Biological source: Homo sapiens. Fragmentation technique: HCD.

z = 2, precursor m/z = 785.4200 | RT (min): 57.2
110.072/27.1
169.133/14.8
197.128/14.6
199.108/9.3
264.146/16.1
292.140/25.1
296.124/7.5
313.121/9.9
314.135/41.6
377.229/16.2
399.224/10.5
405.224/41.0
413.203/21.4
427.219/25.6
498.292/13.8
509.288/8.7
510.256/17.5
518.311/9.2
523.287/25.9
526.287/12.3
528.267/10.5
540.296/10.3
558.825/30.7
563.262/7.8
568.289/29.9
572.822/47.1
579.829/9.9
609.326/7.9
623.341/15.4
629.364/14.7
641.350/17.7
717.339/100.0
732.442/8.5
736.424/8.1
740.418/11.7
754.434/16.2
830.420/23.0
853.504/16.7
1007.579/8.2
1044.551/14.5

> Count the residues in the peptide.
The peptide is 14 residues long.

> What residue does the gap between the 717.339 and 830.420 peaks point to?
The difference is 113.081, which corresponds to leucine or isoleucine (L/I), residue mass 113.084.

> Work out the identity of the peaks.
110.072  immonium H
169.133  a2
197.128  b2
199.108  internal-PT
292.140  internal-PGH
296.124  internal-PTD-H2O
313.121  y2
314.135  internal-PTD
405.224  internal-LPGH
413.203  b4
427.219  internal-PTDL
498.292  a5
526.287  b5
528.267  internal-PTDLT
563.262  y4
568.289  internal-PGHLY
572.822  b11^2
609.326  b6-H2O
629.364  b12^2
641.350  internal-PTDLTL
717.339  y6
740.418  b7
830.420  y7
853.504  b8
1007.579  b10
1044.551  y9

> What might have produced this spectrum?
  VPTDLTLLPGHLYM - 99%

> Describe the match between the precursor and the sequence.
The theoretical m/z is 785.4209, which gives an error of -1.1 ppm.

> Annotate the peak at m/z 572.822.
The peak at m/z 572.822 comes from b11^2, that is, the first 11 residues (VPTDLTLLPGH), charge 2+.

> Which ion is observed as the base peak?
Ion y6 is the peak at m/z 717.339: the last 6 residues (PGHLYM), charge 1+.